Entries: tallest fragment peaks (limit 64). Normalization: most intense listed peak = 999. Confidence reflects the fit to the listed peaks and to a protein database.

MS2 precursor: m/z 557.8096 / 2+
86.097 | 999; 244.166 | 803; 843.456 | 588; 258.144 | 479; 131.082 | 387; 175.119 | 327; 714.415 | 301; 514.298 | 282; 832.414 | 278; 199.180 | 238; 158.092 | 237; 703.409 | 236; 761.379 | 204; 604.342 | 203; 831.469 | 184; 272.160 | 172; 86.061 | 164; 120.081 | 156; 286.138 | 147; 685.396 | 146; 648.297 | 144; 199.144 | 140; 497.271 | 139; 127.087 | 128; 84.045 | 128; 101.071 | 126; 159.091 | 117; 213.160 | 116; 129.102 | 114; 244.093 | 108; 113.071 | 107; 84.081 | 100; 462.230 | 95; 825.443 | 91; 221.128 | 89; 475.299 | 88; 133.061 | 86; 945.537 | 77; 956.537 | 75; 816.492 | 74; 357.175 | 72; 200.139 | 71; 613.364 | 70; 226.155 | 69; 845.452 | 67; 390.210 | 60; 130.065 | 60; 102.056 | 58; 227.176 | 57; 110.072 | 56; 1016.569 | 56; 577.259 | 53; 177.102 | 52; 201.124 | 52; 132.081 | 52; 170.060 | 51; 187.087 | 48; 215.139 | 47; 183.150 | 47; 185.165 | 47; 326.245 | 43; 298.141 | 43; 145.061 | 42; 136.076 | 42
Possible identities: {"(cam)-TLETVPLER": "low, 60%"}
Observed mass: 1113.605 Da
Ion assignments: 84.045 = imm E-H2O; 86.097 = imm L/I; 102.056 = imm E; 131.082 = a1; 158.092 = y1-NH3; 175.119 = y1; 201.124 = internal-TV; 244.166 = a2; 272.160 = b2; 497.271 = y4-NH3; 514.298 = y4; 613.364 = y5; 714.415 = y6; 825.443 = y7-H2O; 843.456 = y7; 956.537 = y8

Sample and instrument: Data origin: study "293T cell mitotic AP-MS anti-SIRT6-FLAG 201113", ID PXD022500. The sample originates from Homo sapiens. The sample: strain: HEK293T; material: cells; treatment: paclitaxel (mitotic arrest); time: mitosis; medium: DMEM with 10% fetal bovine serum; extract: anti-FLAG immunoprecipitation, in-gel digest. Proteins were proteolysed with trypsin. Acquisition: HCD on Q Exactive HF.